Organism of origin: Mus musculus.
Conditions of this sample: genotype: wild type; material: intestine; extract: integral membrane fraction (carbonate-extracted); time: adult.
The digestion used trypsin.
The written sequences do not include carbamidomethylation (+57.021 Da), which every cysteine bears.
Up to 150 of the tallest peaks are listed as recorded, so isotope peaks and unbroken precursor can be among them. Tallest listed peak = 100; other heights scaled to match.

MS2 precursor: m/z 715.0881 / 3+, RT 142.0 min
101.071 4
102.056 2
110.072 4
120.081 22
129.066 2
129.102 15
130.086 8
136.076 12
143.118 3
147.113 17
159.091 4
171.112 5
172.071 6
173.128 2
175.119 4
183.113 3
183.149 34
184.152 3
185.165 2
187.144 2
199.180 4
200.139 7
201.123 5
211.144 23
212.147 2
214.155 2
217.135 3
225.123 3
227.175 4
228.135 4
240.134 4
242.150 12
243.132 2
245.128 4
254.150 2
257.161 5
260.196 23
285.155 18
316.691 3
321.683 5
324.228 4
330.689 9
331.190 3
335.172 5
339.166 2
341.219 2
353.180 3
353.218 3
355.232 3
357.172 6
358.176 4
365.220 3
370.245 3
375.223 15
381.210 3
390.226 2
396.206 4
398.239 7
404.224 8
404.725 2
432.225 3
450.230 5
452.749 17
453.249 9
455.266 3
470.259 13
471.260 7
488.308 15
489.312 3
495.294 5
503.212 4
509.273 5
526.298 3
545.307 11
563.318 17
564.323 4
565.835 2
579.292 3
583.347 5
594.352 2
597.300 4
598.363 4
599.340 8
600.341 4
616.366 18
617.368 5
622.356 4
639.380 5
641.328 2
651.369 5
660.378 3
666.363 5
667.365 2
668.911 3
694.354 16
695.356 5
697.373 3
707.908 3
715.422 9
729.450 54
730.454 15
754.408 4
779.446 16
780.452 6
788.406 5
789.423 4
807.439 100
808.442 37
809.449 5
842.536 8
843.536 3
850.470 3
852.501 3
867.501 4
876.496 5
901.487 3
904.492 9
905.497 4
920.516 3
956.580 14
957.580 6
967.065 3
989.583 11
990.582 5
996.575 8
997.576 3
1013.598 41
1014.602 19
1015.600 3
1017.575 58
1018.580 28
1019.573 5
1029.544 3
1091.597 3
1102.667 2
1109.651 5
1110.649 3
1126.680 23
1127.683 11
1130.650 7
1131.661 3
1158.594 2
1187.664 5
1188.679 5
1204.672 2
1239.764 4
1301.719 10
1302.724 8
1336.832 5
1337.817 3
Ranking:
  LPPGPTPFPIIGNILQIDIK (good, 85%)
  PLPGPTPFPIIGNILQIDIK (speculative, 15%)
PTMs: none
Monoisotopic mass: 2142.2453 Da
From protein: Cytochrome P450 2C55 (Cyp2c55, Q9D816)
Position in protein: 29-48
Peaks accounted for, taking the likeliest candidate:
147.113 → y1
260.196 → y2
375.223 → y3
488.308 → y4
616.366 → y5
729.450 → y6
842.536 → y7
956.580 → y8
1013.598 → y9
1126.680 → y10
1239.764 → y11
668.911 → y12^2
967.065 → y18^2
211.144 → b2
365.220 → b4
563.318 → b6
807.439 → b8
904.492 → b9
1017.575 → b10
1130.650 → b11
1301.719 → b13
129.102 → y1-H2O
130.086 → y1-NH3
599.340 → y5-NH3
996.575 → y9-NH3
1109.651 → y10-NH3
545.307 → b6-H2O
789.423 → b8-H2O
183.149 → a2
779.446 → a8
876.496 → a9
989.583 → a10
1102.667 → a11
143.118 → internal IG-CO
171.112 → internal IG
172.071 → internal GN
199.180 → internal II-CO
200.139 → internal NI-CO
214.155 → internal LQ-CO
217.135 → internal PF-CO
227.175 → internal II
228.135 → internal NI
242.150 → internal LQ
245.128 → internal PF
285.155 → internal IGN
324.228 → internal PII
341.219 → internal NIL
353.180 → internal PGPT
355.232 → internal ILQ
398.239 → internal IIGN
455.266 → internal PFPI
470.259 → internal LQID
495.294 → internal PIIGN
597.300 → internal PGPTPF
101.071 → Q immonium
120.081 → F immonium
184.152 → a2 iso1
212.147 → b2 iso1
471.260 → internal LQID iso1
489.312 → y4 iso1
564.323 → b6 iso1
600.341 → y5-NH3 iso1
617.368 → y5 iso1
730.454 → y6 iso1
780.452 → a8 iso1
808.442 → b8 iso1
809.449 → b8 iso2
843.536 → y7 iso1
905.497 → b9 iso1
957.580 → y8 iso1
990.582 → a10 iso1
997.576 → y9-NH3 iso1
1014.602 → y9 iso1
1015.600 → y9 iso2
1018.580 → b10 iso1
1110.649 → y10-NH3 iso1
1127.683 → y10 iso1
1131.661 → b11 iso1
1302.724 → b13 iso1